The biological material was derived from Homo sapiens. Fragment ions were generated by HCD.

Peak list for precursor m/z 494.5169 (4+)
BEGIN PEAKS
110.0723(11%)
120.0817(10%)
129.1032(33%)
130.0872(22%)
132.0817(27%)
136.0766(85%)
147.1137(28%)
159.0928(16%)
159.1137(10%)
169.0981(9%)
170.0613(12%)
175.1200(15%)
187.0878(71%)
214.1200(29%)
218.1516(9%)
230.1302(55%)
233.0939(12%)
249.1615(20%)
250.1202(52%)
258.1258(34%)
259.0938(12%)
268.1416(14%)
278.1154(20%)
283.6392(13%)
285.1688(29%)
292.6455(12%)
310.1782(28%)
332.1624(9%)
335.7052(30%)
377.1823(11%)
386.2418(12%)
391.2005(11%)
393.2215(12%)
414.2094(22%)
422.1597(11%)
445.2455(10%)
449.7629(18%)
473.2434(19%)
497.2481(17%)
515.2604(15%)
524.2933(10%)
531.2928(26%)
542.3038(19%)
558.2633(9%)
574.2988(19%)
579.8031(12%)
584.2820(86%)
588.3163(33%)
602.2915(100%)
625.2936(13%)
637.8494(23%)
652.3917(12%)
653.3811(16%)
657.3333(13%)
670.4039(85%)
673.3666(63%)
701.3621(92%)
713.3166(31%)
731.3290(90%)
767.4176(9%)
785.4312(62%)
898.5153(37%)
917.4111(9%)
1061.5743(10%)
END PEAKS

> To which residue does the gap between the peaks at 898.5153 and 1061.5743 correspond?
Delta = 163.0590; match: tyrosine (Y) (residue mass 163.0633).

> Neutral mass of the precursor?
(m/z − 1.00728) × 4 = 1974.038 Da.

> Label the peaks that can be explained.
147.1137 is y1 +K, 218.1516 is y2 +A, 386.2418 is y4 +PA, 670.4039 is y6 +QR, 335.7052 is y6++, 785.4312 is y7 +D, 393.2215 is y7++, 898.5153 is y8 +I, 449.7629 is y8++, 1061.5743 is y9 +Y, 531.2928 is y9++, 588.3163 is y10++ +N, 637.8494 is y11++ +V, 285.1688 is b2 +RQ, 414.2094 is b3 +E, 515.2604 is b4 +T, 602.2915 is b5 +S, 701.3621 is b6 +V, 129.1032 is y1-H2O, 130.0872 is y1-NH3, 653.3811 is y6-NH3, 767.4176 is y7-H2O, 579.8031 is y10-NH3++, 268.1416 is b2-NH3, 497.2481 is b4-H2O, 584.2820 is b5-H2O, 292.6455 is b5-H2O++, 574.2988 is a5, 673.3666 is a6, 169.0981 is int(PA), 214.1200 is int(VN), 250.1202 is int(NY-CO), 278.1154 is int(NY), 377.1823 is int(VNY), 391.2005 is int(NYI), 136.0766 is Y immonium

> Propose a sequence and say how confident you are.
RQETSVVNYIDQRPAAK (99%)

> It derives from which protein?
Proton-activated chloride channel (PACC1, Q9H813), residues 259 to 275.

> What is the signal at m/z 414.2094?
The peak at m/z 414.2094 is assigned to b3, which represents the first 3 residues (RQE), charge 1+.

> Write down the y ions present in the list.
y1, y2, y4, y6, y7, y8, y9, y10 and y11.

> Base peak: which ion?
m/z 602.2915 is b5: the first 5 residues (RQETS), charge 1+.